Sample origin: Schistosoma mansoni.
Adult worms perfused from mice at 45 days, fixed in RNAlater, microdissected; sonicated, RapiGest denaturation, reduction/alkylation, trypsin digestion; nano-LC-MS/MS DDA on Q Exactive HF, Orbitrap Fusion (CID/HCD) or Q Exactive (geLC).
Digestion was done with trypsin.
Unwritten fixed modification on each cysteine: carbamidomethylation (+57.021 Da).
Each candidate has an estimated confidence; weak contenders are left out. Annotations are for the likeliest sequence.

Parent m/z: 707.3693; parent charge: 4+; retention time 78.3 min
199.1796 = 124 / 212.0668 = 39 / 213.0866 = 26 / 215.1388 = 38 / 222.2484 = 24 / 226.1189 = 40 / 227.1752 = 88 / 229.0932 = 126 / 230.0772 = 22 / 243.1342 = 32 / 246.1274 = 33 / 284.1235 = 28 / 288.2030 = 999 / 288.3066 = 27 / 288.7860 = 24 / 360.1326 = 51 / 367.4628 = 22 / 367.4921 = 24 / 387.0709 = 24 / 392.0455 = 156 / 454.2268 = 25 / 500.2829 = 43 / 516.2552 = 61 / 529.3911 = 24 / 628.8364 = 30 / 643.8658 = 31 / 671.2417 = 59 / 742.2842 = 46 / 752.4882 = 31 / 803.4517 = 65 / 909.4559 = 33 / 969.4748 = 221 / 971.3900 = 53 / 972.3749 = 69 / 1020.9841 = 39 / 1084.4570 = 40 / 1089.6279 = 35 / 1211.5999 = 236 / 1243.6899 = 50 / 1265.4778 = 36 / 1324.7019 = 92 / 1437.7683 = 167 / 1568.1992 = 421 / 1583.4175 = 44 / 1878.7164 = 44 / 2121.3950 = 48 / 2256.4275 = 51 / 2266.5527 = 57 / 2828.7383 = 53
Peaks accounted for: b2-17 = 212.0668, b2 = 229.0932, y2 = 288.2030, b3 = 360.1326, internal PQLD = 454.2268, y4 = 500.2829, internal DFRP = 516.2552, y10^2 = 628.8364, b7-17 = 671.2417, b8-17 = 742.2842, y6 = 803.4517, b10-18 = 971.3900, b10-17 = 972.3749
Proposed peptide: NNMGEAAAETILIIEPQLDFRPDLR (prob. 0.90)
Mods: none | Elemental formula: C123H200N34O40S | Calculated mass: 2825.4382 Da | Matched intensity: 40% | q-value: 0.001 | Observed mass: 2825.448 Da